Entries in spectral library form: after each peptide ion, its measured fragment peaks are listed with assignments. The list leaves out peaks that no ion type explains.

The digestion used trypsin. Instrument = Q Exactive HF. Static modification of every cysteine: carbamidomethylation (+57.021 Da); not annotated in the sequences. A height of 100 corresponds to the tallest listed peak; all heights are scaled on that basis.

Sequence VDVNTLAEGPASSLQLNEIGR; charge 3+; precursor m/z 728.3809
101.0710 <16> (imm(Q))
102.0552 <14> (imm(E))
175.1187 <82> (y1)
187.1074 <51> (a2)
215.1022 <29> (b2)
232.1398 <55> (y2)
258.1079 <29> (internal AEG)
345.2235 <46> (y3)
474.2658 <35> (y4)
588.3081 <94> (y5)
642.3419 <14> (b6)
671.3550 <12> (y13^2)
701.3922 <100> (y6)
812.4222 <28> (y7-NH3)
829.4494 <99> (y7)
942.5331 <29> (y8)
1029.5682 <60> (y9)
1116.5992 <36> (y10)
Estimated confidence: 99%

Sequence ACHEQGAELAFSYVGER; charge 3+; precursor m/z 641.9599
110.0713 <10> (imm(H))
120.0808 <100> (imm(F))
136.0754 <35> (imm(Y))
175.1186 <47> (y1)
185.1286 <11> (internal LA)
361.1819 <15> (y3)
460.2510 <28> (y4)
498.1757 <9> (b4)
623.3130 <33> (y5)
710.3430 <54> (y6)
754.2958 <11> (b7)
857.4107 <65> (y7)
883.3337 <54> (b8)
928.4478 <35> (y8)
1067.4524 <9> (b10)
Estimated confidence: 99%